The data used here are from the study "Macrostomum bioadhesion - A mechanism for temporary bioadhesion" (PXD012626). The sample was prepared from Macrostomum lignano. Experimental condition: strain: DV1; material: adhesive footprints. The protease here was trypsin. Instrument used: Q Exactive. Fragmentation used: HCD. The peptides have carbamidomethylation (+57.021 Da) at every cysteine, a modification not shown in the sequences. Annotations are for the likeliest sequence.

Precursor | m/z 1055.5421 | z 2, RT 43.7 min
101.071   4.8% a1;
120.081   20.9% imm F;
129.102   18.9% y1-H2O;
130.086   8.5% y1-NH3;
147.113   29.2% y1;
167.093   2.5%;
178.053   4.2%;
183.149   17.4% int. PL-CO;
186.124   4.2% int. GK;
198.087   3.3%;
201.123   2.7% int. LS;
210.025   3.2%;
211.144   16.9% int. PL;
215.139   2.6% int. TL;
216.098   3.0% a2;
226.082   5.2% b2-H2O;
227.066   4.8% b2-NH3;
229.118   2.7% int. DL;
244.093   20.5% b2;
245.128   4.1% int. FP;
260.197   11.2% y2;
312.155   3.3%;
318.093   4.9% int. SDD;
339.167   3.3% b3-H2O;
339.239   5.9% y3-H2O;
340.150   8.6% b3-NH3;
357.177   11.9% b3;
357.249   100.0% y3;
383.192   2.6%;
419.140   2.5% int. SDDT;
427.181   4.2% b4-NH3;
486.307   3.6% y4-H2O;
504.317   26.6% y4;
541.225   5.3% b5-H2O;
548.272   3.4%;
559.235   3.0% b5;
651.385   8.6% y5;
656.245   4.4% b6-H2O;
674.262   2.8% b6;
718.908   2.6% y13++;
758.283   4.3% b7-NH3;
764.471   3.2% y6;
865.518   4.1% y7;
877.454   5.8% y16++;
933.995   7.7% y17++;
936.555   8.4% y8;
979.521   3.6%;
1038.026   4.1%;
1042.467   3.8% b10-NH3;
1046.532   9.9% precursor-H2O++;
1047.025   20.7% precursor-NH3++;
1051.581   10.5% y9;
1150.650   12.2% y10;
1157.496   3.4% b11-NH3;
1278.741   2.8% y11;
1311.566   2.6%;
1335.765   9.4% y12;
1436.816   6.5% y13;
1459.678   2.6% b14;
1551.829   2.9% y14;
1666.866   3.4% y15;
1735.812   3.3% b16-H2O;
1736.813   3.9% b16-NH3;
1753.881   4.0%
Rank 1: QDLSDDTGKVDATLFFPLK
Assignment confidence: 0.99
Mods: none
Theoretical neutral mass: 2109.0630 Da
Mass error: +3.1 ppm
Intensity explained: 93%
Cleavages seen: 17 of 18
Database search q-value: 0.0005
Order taken from the database: Q1-D2